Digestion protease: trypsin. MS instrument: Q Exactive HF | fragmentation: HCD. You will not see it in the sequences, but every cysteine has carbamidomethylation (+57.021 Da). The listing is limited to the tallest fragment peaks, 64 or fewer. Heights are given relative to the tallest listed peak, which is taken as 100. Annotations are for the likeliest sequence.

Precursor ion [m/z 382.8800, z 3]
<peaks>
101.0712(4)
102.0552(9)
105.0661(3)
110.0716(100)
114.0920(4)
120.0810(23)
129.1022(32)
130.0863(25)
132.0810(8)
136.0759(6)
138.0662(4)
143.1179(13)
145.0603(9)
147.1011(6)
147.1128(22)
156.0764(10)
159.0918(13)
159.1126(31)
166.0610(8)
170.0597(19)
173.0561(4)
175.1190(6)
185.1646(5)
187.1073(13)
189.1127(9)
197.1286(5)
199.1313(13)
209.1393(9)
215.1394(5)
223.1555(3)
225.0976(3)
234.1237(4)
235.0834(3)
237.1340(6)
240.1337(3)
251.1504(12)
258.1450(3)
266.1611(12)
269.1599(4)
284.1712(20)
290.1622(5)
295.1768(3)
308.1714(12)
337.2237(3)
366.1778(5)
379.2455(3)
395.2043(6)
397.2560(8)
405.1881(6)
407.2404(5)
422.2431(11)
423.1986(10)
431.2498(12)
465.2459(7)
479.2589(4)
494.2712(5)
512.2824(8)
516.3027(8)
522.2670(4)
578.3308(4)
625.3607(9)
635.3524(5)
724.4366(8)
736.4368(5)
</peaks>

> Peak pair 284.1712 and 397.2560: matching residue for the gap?
The gap is 113.0848, which matches leucine or isoleucine (L/I), residue mass 113.0841.

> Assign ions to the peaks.
110.0716 imm H
129.1022 y1-H2O
130.0863 y1-NH3
145.0603 a2
147.1128 y1
173.0561 b2
199.1313 y3++
209.1393 internal HV-CO
223.1555 internal IH-CO
237.1340 internal HV
251.1504 internal IH
258.1450 a3
266.1611 y2-H2O
284.1712 y2
308.1714 internal GIH
366.1778 internal DLH
379.2455 y3-H2O
395.2043 a4
397.2560 y3
405.1881 b4-H2O
407.2404 internal GIHV
422.2431 y7-H2O++
423.1986 b4
431.2498 y7++
465.2459 internal HVID
479.2589 internal IDLH
494.2712 y4-H2O
512.2824 y4
516.3027 y9++
522.2670 b5
625.3607 y5
635.3524 b6
724.4366 y6

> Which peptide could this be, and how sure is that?
N(+0.98)GIHVIDLHK (prob. 99%)

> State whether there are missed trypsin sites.
None.

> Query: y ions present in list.
y1, y2, y3, y4, y5, y6, y7 and y9.